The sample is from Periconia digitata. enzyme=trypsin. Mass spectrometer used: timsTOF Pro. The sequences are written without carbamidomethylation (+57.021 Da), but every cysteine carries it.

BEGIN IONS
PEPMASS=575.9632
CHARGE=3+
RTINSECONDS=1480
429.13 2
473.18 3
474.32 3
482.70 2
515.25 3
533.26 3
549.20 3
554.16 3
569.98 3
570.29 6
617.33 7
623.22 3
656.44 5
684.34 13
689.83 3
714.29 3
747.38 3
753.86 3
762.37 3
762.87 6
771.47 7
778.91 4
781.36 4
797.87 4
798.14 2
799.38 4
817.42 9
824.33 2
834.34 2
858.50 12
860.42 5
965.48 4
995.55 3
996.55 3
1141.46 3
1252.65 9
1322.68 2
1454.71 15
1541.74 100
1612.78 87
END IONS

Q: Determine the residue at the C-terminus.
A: That is arginine (R).

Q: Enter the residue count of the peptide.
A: Residues: 16.

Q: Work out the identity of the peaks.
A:
  656.44 y6
  771.47 y7
  858.50 y8
  995.55 y9
  1252.65 y11
  684.34 y12²⁺
  1454.71 y13
  1541.74 y14
  1612.78 y15
  1141.46 b11
  762.37 y14-H2O²⁺
  714.29 b7-NH3
  570.29 parent-NH3³⁺
  996.55 y9 isotope

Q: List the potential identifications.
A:
- LASSDQEHSDAIALLR 99%